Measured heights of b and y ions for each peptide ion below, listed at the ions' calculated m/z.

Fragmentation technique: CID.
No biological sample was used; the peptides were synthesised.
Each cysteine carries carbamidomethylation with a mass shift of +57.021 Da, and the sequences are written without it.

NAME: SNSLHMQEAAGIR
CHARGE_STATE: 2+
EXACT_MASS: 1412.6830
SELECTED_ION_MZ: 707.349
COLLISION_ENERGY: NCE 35
202.082 <3> <b2>
288.203 <9> <y2>
289.114 <5> <b3>
345.224 <14> <y3>
402.198 <7> <b4>
416.262 <10> <y4>
438.224 <6> <y8++>
464.203 <16> <b8++>
487.299 <29> <y5>
506.753 <71> <y9++>
535.240 <13> <b10++>
539.257 <30> <b5>
563.295 <19> <y10++>
563.751 <11> <b11++>
606.811 <56> <y11++>
616.341 <34> <y6>
620.293 <8> <b12++>
670.298 <32> <b6>
744.400 <38> <y7>
798.356 <10> <b7>
875.440 <100> <y8>
927.399 <21> <b8>
998.436 <8> <b9>
1012.499 <74> <y9>
1069.473 <19> <b10>
1125.583 <10> <y10>
1126.495 <13> <b11>
1212.615 <13> <y11>
1239.579 <14> <b12>
//

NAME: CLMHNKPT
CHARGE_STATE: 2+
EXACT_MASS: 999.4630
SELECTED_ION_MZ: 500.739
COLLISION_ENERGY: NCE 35
217.118 <73> <y2>
230.132 <4> <y4++>
274.122 <33> <b2>
298.661 <7> <y5++>
328.636 <2> <b5++>
345.213 <13> <y3>
364.181 <19> <y6++>
392.683 <12> <b6++>
405.162 <33> <b3>
420.723 <16> <y7++>
441.210 <57> <b7++>
459.256 <44> <y4>
542.221 <28> <b4>
596.315 <61> <y5>
656.264 <22> <b5>
727.356 <66> <y6>
784.359 <100> <b6>
840.440 <2> <y7>
881.412 <1> <b7>
//

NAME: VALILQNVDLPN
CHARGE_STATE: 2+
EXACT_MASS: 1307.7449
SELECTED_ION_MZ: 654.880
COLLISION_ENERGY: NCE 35
230.114 <48> <y2>
284.197 <4> <b3>
343.198 <6> <y3>
397.281 <8> <b4>
458.225 <10> <y4>
510.365 <11> <b5>
557.293 <10> <y5>
638.424 <32> <b6>
671.336 <16> <y6>
752.466 <9> <b7>
799.394 <14> <y7>
851.535 <19> <b8>
912.479 <13> <y8>
966.562 <12> <b9>
1025.563 <4> <y9>
1079.646 <100> <b10>
1138.647 <1> <y10>
1176.699 <1> <b11>
1209.684 <1> <y11>
//

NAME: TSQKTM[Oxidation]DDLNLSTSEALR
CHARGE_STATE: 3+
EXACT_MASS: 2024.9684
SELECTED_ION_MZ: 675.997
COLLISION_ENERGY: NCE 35
223.124 <1> <b4++>
288.161 <4> <y5++>
288.203 <4> <y2>
317.146 <2> <b3>
347.165 <1> <b6++>
359.240 <13> <y3>
382.201 <5> <y7++>
445.241 <6> <b4>
462.192 <4> <b8++>
488.283 <13> <y4>
495.764 <6> <y9++>
518.734 <12> <b9++>
546.288 <7> <b5>
552.306 <6> <y10++>
575.315 <58> <y5>
575.756 <58> <b10++>
609.820 <10> <y11++>
632.298 <100> <b11++>
667.333 <91> <y12++>
693.324 <2> <b6>
726.338 <9> <b13++>
740.851 <4> <y13++>
763.394 <82> <y7>
769.854 <7> <b14++>
791.375 <7> <y14++>
808.351 <4> <b7>
855.422 <22> <y15++>
869.894 <7> <b16++>
876.479 <19> <y8>
919.452 <9> <y16++>
923.378 <4> <b8>
926.436 <11> <b17++>
962.968 <4> <y17++>
990.521 <7> <y9>
1036.462 <8> <b9>
1103.605 <2> <y10>
1150.505 <4> <b10>
1218.632 <2> <y11>
1263.589 <1> <b11>
1333.659 <1> <y12>
//